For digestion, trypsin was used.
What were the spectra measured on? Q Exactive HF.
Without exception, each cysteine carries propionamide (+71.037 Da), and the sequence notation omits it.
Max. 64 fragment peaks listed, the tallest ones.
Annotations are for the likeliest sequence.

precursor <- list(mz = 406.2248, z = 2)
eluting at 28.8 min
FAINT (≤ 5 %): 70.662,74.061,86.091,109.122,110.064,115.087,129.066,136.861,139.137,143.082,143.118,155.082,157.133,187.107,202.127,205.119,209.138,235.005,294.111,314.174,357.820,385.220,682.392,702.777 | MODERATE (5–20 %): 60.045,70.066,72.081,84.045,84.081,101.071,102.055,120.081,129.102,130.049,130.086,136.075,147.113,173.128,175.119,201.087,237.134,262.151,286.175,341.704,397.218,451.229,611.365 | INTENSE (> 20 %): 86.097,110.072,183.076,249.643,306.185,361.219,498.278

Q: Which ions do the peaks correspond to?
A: 175.12 is y1 +R | 262.15 is y2 +S | 361.22 is y3 +V | 498.28 is y4 +H | 249.64 is y4^2 | 611.37 is y5 +L | 306.19 is y5^2 | 682.39 is y6 +A | 341.70 is y6^2 | 130.05 is b1 +(+42.01)-S | 201.09 is b2 +A | 314.17 is b3 +L | 451.23 is b4 +H | 183.08 is b2-H2O | 102.06 is a1 | 286.18 is a3 | 397.22 is precursor-H2O^2 | 187.11 is int VS | 209.14 is int HV-CO | 237.13 is int HV | 60.05 is S immonium | 72.08 is V immonium | 86.10 is L/I immonium | 110.07 is H immonium

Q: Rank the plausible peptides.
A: (+42.01)-SALHVSR
Posterior probability: 99%

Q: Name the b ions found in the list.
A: b1, b2, b3 and b4.

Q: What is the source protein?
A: Succinate dehydrogenase assembly factor 3, mitochondrial (SDHAF3, Q0P574), residues 2 to 8.

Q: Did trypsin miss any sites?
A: Count: 0.